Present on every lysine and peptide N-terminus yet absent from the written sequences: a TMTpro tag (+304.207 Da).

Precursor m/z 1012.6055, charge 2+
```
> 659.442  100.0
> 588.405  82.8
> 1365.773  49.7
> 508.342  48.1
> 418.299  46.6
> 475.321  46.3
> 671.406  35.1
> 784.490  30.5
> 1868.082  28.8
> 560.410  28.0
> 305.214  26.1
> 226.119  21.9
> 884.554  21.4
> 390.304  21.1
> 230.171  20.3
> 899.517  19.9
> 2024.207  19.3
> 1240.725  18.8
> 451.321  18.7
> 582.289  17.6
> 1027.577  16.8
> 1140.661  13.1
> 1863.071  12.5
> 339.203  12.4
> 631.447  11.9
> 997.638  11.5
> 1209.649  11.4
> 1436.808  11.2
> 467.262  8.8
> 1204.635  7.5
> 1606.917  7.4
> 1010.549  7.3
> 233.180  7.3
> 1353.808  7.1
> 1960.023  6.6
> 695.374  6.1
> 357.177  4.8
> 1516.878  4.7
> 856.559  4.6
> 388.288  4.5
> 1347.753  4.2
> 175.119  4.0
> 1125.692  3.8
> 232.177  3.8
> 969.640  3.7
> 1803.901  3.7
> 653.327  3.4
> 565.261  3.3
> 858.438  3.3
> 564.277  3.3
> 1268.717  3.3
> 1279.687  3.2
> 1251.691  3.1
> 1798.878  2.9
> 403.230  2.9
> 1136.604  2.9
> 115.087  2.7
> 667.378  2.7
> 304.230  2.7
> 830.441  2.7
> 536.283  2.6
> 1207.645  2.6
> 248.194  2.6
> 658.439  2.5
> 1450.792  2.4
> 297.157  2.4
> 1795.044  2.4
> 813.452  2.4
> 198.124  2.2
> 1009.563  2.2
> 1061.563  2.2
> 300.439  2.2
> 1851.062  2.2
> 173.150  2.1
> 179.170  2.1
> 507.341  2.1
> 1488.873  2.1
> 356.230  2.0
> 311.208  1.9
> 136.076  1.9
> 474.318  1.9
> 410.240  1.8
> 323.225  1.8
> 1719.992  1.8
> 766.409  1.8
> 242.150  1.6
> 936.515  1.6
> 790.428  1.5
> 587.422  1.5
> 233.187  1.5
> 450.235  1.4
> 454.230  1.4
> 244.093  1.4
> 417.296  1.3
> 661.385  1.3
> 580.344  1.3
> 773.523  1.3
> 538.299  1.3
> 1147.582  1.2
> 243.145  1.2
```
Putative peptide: LGLAPQIQDLYGK (prob. 0.99)
Chemical formula: C81[13C]14H156N18[15N]4O25
Calculated mass: 2023.1963 Da
Mass error: +0.1 ppm
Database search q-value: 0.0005
Protein match: Ras GTPase-activating-like protein IQGAP1 (IQGAP1, P46940)
Observed mass: 2023.196 Da
Peaks accounted for: 659.44 -> b(4), 588.41 -> b(3), 1365.77 -> y(9), 508.34 -> y(2), 418.30 -> b(1), 475.32 -> b(2), 671.41 -> y(3), 784.49 -> y(4), 560.41 -> a(3), 305.21 -> cleaved tag, 226.12 -> int PQ, 884.55 -> b(6), 390.30 -> a(1), 899.52 -> y(5), 2024.21 -> p, 1240.73 -> b(9), 451.32 -> y(1), 582.29 -> int PQIQD, 1027.58 -> y(6), 1140.66 -> y(7), 339.20 -> int PQI, 631.45 -> a(4), 997.64 -> b(7), 1436.81 -> y(10), 467.26 -> int PQIQ, 1606.92 -> y(12), 1010.55 -> y(6)-NH3, 1353.81 -> b(10), 695.37 -> int PQIQDL, 357.18 -> int IQD, 1516.88 -> b(11), 856.56 -> a(6), 1347.75 -> y(9)-H2O, 1125.69 -> b(8), 969.64 -> a(7), 1268.72 -> y(8), 1251.69 -> y(8)-NH3, 297.16 -> int APQ, 198.12 -> int PQ-CO, 1009.56 -> y(6)-H2O, 1488.87 -> a(11), 136.08 -> imm Y, 410.24 -> int LAPQ, 242.15 -> int QI, 244.09 -> int QD

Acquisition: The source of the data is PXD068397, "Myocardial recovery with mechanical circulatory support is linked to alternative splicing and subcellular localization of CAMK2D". Source species: Homo sapiens. For digestion, trypsin was used. Spectra were acquired on Q Exactive HF-X. Where isotope peaks gave a fragment's charge, it was converted to its singly charged m/z.